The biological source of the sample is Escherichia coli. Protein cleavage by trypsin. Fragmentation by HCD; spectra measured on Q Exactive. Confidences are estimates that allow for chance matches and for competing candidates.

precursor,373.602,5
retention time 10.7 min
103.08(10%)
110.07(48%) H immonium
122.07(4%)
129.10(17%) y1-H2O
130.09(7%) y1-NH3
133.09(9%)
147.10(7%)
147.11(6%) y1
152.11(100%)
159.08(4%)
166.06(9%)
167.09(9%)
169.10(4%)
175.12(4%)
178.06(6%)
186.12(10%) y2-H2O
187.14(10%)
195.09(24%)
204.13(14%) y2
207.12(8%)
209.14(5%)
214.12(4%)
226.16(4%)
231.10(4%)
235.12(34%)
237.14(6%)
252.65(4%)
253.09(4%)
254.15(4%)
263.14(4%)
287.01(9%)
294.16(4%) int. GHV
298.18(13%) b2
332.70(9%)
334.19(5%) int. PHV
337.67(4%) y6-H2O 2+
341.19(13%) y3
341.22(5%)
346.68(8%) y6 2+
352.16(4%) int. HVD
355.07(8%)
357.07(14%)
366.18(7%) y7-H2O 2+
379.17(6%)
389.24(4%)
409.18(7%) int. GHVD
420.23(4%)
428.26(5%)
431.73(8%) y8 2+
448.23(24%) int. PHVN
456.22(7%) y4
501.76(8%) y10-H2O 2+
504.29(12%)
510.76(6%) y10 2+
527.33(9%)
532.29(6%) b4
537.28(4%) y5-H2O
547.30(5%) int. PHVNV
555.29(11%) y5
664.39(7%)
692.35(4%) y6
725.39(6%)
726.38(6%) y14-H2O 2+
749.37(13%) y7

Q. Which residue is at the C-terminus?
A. Lysine, symbol K.

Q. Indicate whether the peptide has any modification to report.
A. Yes (crotonylation on K2).

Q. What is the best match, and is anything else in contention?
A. TK(+68.03)PHVNVGTIGHVDHGK
Conf.: 99%
Close rivals: none

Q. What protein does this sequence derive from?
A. Elongation factor Tu (tufA, P0A6N3), residues 9 to 25.

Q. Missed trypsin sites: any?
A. Zero missed sites.

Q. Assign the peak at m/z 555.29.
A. m/z 555.29 corresponds to y5, i.e. the last 5 residues (VDHGK), charge 1+.

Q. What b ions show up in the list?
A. b2 and b4.